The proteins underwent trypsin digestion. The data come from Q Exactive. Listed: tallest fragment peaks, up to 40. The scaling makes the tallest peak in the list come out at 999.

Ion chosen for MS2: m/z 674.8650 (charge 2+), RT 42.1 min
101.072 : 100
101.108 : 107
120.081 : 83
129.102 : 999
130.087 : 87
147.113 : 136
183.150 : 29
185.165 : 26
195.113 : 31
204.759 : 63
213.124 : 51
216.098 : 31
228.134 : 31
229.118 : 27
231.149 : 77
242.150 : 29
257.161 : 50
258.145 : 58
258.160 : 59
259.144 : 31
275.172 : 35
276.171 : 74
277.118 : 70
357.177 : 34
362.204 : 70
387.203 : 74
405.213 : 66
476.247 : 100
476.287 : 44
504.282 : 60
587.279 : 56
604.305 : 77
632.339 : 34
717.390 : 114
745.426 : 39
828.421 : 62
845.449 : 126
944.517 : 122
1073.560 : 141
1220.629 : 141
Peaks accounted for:
ion	m/z
y1-H2O	129.102
y10	1220.629
y9	1073.560
y1	147.113
y7	845.449
y8	944.517
y6	717.390
a1	101.108
y4	476.247
immonium Q	101.072
y1-NH3	130.087
immonium F	120.081
y5	604.305
b3-H2O	387.203
b2	276.171
int FE	277.118
y3	362.204
b3	405.213
y7-NH3	828.421
b4	504.282
b2-H2O	258.160
y2-NH3	258.145
y5-NH3	587.279
y2-H2O	257.161
a4	476.287
b6	745.426
y2	275.172
b5	632.339
int EVQ	357.177
b2-NH3	259.144
int VQ	228.134
int SQ	216.098
int QL	242.150
int EV	229.118
Candidate: KFEVQLQNSQK
Chance of being right: 0.99
Molecular formula: C59H97N17O19
Calculated monoisotopic mass: 1347.7147 Da
Precursor mass error: +0.6 ppm
Matched intensity: 92%
Bond coverage: 10 of 10
Neutral mass: 1347.715 Da
Residues the ladder does not order: none